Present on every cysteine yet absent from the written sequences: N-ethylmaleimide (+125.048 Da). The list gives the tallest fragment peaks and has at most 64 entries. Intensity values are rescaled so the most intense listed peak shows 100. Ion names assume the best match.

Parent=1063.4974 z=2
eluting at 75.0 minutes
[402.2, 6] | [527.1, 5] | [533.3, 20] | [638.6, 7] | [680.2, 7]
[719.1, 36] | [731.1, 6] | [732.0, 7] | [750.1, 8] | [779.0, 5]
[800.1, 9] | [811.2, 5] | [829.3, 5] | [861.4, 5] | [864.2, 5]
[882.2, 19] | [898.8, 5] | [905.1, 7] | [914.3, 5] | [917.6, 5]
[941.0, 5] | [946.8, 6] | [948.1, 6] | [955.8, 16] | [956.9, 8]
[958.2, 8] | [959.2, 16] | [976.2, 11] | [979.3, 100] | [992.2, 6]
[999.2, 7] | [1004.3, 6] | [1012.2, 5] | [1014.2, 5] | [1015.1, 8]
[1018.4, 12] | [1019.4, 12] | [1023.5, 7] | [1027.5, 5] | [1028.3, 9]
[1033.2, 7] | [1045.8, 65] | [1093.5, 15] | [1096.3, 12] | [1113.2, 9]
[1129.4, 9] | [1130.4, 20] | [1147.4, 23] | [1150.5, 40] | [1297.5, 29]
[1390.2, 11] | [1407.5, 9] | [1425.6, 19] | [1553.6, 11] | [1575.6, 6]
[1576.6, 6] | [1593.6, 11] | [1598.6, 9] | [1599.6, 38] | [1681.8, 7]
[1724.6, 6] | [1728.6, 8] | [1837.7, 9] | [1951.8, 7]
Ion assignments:
402.2	y3
533.3	y4
719.1	y5
882.2	y6
979.3	y7
1093.5	y8
1150.5	y9
1297.5	y10
1425.6	y11
1553.6	y12
955.8	y15^2
829.3	b7
1147.4	b10
1407.5	b12
1593.6	b13
1724.6	b14
1837.7	b15
1951.8	b16
946.8	y15-18^2
811.2	b7-18
1129.4	b10-18
1130.4	b10-17
1575.6	b13-18
Rank 1: TNTQQQQFGNPYWMLNR
Est. probability: 0.99
Other candidates: none close
Molecular formula: C93H136N28O28S | Neutral mass: 2124.980 Da | Specificity: one end was not made by the enzyme | Order not shown by the fragments: T1-N2, T3-Q5

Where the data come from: Cleaved with trypsin. Instrument and fragmentation method: Orbitrap Fusion Lumos, CID. Fragments were measured at unit resolution, so match them within 0.5 m/z.